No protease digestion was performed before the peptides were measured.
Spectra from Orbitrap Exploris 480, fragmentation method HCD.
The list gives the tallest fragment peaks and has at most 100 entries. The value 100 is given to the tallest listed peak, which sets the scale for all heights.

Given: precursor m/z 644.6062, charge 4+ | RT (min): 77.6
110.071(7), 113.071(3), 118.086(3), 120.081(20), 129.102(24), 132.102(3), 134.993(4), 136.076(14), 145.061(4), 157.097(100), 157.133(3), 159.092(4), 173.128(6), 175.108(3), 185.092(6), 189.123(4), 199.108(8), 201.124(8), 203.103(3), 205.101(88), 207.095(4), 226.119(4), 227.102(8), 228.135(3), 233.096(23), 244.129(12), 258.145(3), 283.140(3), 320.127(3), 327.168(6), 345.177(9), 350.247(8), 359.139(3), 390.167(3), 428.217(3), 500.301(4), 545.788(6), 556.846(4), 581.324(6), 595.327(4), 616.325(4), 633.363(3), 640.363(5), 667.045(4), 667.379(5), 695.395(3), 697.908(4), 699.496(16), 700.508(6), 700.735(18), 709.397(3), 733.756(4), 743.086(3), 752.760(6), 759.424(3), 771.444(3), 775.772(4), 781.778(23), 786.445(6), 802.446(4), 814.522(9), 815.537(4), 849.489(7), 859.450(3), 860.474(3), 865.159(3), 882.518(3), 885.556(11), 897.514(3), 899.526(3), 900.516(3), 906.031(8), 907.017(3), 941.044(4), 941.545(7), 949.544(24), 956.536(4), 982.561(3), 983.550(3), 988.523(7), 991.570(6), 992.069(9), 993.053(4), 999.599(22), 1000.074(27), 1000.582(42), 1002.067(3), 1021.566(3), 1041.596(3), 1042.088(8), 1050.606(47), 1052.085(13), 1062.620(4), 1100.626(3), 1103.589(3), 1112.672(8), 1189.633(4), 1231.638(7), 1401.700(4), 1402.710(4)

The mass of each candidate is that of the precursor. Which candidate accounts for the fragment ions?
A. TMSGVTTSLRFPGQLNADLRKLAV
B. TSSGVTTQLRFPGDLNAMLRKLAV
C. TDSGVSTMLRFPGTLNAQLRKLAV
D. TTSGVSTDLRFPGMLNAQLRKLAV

A.

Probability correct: 0.99
Peaks accounted for: y1 (118.086); Imm-F (120.081); int. GV-CO (129.102); int. SG (145.061); int. GV (157.097); int. VT-CO (173.128); int. TT-CO (175.108); int. TT-H2O (185.092); y2 (189.123); int. VT (201.124); int. TT (203.103); a2 (205.101); int. SGV-H2O (226.119); int. LN (228.135); b2 (233.096); int. SGV (244.129); int. GVT (258.145); int. PGQ (283.140); b3 (320.127); int. SGVT (345.177); y6++ (350.247); b4-H2O (359.139); y9++ (500.301); y10++ (556.846); y17+++ (633.363); y18+++ (667.045); y18+++ iso1 (667.379); y13++ (697.908); y6 (699.496); y19+++ (700.735); y20+++ (733.756); y21+++ (752.760); y14++ (771.444); y22+++ (781.778); y7 (814.522); y15++ (849.489); y8 (885.556); y16-NH3++ (897.514); y16++ (906.031); y17-NH3++ (941.044); y17-NH3++ iso1 (941.545); y17++ (949.544); y9-NH3 (982.561); y18-NH3++ (991.570); y18-NH3++ iso1 (992.069); y9 (999.599); y18++ (1000.074); y18++ iso1 (1000.582); y19-H2O++ (1041.596); y19-NH3++ (1042.088); y19++ (1050.606); y10 (1112.672)